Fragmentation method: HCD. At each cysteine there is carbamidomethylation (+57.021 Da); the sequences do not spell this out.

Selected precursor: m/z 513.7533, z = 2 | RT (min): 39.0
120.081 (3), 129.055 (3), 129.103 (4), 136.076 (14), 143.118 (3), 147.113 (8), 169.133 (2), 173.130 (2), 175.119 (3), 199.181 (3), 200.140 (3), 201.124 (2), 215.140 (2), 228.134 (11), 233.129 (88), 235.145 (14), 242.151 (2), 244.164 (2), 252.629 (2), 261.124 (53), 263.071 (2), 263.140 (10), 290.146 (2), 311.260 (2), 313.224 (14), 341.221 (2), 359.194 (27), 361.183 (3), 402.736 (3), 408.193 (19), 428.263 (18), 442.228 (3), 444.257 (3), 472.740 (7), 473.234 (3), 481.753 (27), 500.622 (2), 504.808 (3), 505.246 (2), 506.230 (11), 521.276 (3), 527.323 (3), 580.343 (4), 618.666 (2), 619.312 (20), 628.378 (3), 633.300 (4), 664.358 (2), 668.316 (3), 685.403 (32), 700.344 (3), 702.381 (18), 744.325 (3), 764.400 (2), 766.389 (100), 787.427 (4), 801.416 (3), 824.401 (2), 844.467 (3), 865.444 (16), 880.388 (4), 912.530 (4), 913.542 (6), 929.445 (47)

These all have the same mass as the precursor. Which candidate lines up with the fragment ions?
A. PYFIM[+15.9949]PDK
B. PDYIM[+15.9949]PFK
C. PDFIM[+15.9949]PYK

The answer is A.

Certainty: 99%
Matched peaks: 120.081 is imm F; 129.103 is y_1-H2O; 136.076 is imm Y; 147.113 is y_1; 233.129 is a_2; 261.124 is b_2; 359.194 is y_3; 408.193 is b_3; 442.228 is y_4-CH4SO; 481.753 is precursor-CH4SO(2+); 505.246 is precursor-NH3(2+); 506.230 is y_4; 521.276 is b_4; 619.312 is y_5; 668.316 is b_5; 702.381 is y_6-CH4SO; 766.389 is y_6; 865.444 is y_7-CH4SO; 880.388 is b_7; 929.445 is y_7